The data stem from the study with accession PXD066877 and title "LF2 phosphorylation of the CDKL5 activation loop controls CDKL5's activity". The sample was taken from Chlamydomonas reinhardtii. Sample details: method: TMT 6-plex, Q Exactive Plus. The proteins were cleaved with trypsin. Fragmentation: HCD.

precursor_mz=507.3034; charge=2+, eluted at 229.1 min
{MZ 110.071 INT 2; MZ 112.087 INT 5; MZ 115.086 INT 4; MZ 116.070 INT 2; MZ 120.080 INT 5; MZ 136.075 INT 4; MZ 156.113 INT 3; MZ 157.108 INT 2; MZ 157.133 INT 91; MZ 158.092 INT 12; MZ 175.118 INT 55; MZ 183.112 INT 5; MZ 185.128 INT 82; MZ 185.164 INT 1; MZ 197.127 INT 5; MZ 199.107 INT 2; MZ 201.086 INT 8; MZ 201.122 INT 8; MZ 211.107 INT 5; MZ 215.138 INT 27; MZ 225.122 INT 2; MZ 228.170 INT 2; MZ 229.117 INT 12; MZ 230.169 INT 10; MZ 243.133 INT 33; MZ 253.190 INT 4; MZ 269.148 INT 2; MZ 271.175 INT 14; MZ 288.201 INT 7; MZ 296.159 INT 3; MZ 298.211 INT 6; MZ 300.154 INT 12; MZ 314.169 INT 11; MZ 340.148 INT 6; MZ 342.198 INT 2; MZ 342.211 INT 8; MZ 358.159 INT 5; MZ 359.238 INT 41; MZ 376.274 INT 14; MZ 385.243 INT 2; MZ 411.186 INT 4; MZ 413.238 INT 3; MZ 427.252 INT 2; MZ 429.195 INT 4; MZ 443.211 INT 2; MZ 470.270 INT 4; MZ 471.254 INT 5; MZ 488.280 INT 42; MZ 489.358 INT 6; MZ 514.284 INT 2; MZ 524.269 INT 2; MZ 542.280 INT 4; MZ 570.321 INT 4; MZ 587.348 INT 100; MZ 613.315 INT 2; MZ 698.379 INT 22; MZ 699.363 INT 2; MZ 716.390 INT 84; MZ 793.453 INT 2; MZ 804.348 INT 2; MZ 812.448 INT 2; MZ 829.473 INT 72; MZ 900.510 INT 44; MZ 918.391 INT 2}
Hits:
#1 LALEVEALR | 99%
PTMs: none
Chemical formula: C45H80N12O14
Calculated mass: 1012.5917 Da
Mass error: +0.5 ppm
Matched intensity: 90%
Taxon: Chlamydomonas reinhardtii
Observed mass: 1012.592 Da
Residues the ladder does not order: none
Peak annotations:
112.087,immonium R-NH3
157.108,y1-H2O
157.133,a2
158.092,y1-NH3
175.118,y1
185.128,b2
201.086,int(EA)
201.122,int(EV-CO)
211.107,int(EV-H2O)
215.138,int(LE-CO)
225.122,int(LE-H2O)
229.117,int(EV)
243.133,int(LE)
271.175,y2-NH3
288.201,y2
296.159,int(ALE-H2O)
298.211,b3
300.154,int(VEA)
314.169,int(ALE)
340.148,int(EVE-H2O)
342.198,int(LEV)
342.211,y3-NH3
358.159,int(EVE)
359.238,y3
413.238,int(ALEV)
427.252,b4
429.195,int(EVEA)
470.270,y4-H2O
471.254,y4-NH3
488.280,y4
570.321,y5-NH3
587.348,y5
698.379,y6-H2O
699.363,y6-NH3
716.390,y6
812.448,y7-NH3
829.473,y7
900.510,y8